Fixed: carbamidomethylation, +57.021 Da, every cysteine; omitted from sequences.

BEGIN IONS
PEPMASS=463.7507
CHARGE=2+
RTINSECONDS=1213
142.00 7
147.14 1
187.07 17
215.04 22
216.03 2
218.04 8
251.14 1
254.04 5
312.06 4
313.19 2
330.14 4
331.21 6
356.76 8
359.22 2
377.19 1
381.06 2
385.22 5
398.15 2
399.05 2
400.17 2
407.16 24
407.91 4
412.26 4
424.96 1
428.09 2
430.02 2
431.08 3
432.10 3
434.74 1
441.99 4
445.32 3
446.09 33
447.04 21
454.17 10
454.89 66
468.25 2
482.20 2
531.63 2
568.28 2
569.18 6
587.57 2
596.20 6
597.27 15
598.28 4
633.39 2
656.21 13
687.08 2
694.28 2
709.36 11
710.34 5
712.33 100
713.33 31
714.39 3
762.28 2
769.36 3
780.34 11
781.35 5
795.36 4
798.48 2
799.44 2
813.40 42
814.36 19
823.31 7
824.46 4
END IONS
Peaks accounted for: 218.04 y2, 331.21 y3, 468.25 y4, 597.27 y5, 712.33 y6, 356.76 y6++, 813.40 y7, 407.16 y7++, 215.04 b2, 330.14 b3, 596.20 b5, 709.36 b6, 780.34 b7, 694.28 y6-H2O, 795.36 y7-H2O, 312.06 b3-H2O, 762.28 b7-H2O, 187.07 a2, 454.89 parent-H2O++, 598.28 y5 iso1, 710.34 b6 iso1, 713.33 y6 iso1, 781.35 b7 iso1, 814.36 y7 iso1
Proposed sequence: ITDEHIAK (firm, 99%)
PTMs: none
Formula: C40H67N11O14
Mass error: -0.1 ppm
Intensity explained: 70%
Bonds covered: 7 of 7
Protein match: Ribosome-recycling factor (frr, A0A7V9Z4P4)

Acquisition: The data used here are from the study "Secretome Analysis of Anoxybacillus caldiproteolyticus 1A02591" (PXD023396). This sample is of Thermaerobacillus caldiproteolyticus origin. The sample: strain: 1A02591; material: culture supernatant (secretome); medium: casein medium (0.3% casein, 0.2% yeast extract, artificial seawater, pH 7.5); time: 12 h growth at 55°C; extract: TCA/acetone precipitated proteins, trypsin digest; genome: JAEILW000000000. Proteins were subjected to digestion with trypsin. Note that the data were acquired on LTQ Orbitrap Elite with CID fragmentation. Fragment masses are of low resolution, good to about 0.5 m/z.